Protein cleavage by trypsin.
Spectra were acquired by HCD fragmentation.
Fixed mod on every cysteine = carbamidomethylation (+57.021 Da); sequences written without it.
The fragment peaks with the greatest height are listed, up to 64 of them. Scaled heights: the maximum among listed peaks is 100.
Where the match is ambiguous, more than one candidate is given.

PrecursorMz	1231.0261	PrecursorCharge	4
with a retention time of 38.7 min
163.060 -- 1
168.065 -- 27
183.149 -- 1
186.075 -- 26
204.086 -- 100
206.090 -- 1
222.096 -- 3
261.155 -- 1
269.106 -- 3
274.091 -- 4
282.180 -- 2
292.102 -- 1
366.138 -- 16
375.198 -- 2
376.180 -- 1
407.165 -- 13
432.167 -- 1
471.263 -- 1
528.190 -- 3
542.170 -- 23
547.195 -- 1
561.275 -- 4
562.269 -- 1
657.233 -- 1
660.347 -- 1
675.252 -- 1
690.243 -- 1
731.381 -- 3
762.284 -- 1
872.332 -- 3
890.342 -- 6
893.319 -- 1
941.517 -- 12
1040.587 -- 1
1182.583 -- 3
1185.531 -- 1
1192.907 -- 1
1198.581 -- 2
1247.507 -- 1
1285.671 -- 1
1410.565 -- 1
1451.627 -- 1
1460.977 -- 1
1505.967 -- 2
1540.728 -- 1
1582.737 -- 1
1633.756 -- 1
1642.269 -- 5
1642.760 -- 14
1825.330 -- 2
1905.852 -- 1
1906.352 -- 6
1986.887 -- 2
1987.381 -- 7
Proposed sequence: MHYDQSQPPYYN[Glycan:HexNAc3Hex4NeuAc2]VTAMNVPIAVWNGGK isolated at M+1
Match probability: 90%
Elemental formula: C209H315N41O91S2; Cleavages seen: 16 of 26; Residues whose order the peaks leave open: M1-H2, P8-Y10, N12-A15, M16-N17, P19-I20, G25-K27
Peaks accounted for: y(3) = 261.16, y(4) = 375.20, y(5) = 561.28, y(6) = 660.35, y(7) = 731.38, y(9) = 941.52, y(9)^2 = 471.26, y(10) = 1040.59, y(12) = 1285.67, b(2) = 269.11, b(3) = 432.17, b(4) = 547.20, b(5) = 675.25, b(6) = 762.28, b(7) = 890.34, b(10) = 1247.51, b(11) = 1410.57, b(7)-H2O = 872.33, HexNAc-2H2O = 168.07, HexNAc-H2O = 186.08, HexNAc = 204.09, NeuAc-H2O = 274.09, NeuAc = 292.10, HexHexNAc = 366.14, Hex2HexNAc = 528.19, HexHexNAcNeuAc = 657.23, Y0^2 = 1540.73, Y1^2 = 1642.27, Y4^2 = 1905.85, Y5^2 = 1986.89, int PIA = 282.18, Y1^2 M+1 = 1642.76, Y4^2 M+1 = 1906.35, Y5^2 M+1 = 1987.38